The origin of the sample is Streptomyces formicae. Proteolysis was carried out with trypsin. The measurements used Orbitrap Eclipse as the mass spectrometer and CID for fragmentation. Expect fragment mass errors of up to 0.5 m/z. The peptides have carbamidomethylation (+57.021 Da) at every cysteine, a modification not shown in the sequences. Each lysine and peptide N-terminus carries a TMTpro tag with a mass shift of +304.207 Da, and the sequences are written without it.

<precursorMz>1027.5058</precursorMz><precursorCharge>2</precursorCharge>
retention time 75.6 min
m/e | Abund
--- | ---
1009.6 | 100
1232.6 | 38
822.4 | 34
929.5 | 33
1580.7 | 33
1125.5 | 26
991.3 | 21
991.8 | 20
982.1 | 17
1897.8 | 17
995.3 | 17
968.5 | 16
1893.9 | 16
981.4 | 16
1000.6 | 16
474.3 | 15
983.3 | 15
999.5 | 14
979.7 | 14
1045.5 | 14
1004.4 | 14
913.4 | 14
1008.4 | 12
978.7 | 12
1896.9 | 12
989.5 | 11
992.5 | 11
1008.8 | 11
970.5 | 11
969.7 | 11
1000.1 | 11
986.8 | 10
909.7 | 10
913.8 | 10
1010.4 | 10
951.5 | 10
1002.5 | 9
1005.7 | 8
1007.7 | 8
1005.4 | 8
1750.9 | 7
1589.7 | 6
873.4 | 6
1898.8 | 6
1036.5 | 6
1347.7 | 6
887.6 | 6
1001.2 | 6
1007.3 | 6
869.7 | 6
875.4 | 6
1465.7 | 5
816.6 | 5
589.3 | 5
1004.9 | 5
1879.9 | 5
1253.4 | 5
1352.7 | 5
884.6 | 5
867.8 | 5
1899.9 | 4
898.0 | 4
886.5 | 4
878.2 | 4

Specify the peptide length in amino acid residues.
15 amino acid residues.

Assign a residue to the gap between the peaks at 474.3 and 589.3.
The match is aspartate (D): gap 115.0, residue mass 115.0.

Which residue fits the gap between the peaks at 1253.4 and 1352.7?
The observed gap, 99.3, agrees with the residue mass of valine (V), 99.1.

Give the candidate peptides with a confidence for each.
CELDSTDQVLDAVER
Confidence: 99%

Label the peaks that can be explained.
1232.6 is y11, 822.4 is b4, 929.5 is y8, 1580.7 is b11, 1125.5 is b7, 474.3 is y4, 1750.9 is b13, 1589.7 is y14, 1347.7 is y12, 1465.7 is b10, 589.3 is y5, 1879.9 is b14, 1253.4 is b8, 1352.7 is b9